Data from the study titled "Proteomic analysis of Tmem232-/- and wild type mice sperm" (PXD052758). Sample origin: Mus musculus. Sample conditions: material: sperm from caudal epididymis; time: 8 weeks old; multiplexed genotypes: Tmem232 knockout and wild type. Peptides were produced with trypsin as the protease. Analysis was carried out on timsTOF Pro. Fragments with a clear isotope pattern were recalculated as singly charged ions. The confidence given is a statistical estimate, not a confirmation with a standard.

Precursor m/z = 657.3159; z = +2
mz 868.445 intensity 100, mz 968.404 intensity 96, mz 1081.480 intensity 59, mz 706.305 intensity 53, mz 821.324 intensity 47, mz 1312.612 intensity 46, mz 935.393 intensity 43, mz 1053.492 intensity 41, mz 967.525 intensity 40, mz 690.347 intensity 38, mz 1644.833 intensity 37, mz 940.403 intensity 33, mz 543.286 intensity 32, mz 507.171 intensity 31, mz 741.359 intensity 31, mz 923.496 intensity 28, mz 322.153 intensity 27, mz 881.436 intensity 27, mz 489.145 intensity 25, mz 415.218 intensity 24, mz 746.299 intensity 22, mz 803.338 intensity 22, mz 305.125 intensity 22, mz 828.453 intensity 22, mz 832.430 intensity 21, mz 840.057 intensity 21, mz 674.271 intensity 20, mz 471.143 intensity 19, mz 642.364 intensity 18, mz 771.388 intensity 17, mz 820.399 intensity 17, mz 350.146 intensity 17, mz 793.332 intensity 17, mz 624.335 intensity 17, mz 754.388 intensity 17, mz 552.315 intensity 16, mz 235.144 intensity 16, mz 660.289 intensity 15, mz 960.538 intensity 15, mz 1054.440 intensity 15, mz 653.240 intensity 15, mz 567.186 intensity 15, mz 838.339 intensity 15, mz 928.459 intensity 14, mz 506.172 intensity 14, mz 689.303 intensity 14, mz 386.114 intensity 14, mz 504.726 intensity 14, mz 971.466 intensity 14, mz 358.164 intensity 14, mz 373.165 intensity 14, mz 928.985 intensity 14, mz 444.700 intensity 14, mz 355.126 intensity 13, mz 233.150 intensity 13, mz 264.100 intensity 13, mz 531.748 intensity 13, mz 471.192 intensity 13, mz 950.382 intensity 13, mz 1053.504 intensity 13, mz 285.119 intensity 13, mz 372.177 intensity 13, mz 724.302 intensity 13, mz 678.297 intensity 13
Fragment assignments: y_2 (233.150) | b_4 (507.171) | b_7 (821.324) | b_8 (968.404) | b_9 (1081.480) | b_6-H2O (746.299) | b_8-H2O (950.382) | a_7 (793.332) | a_8 (940.403) | a_9 (1053.492)
Top hit: FDEDEKGFITI
Confidence in the match: 0.50
Close rivals: other, probability 0.50
Observed mass: 1312.617 Da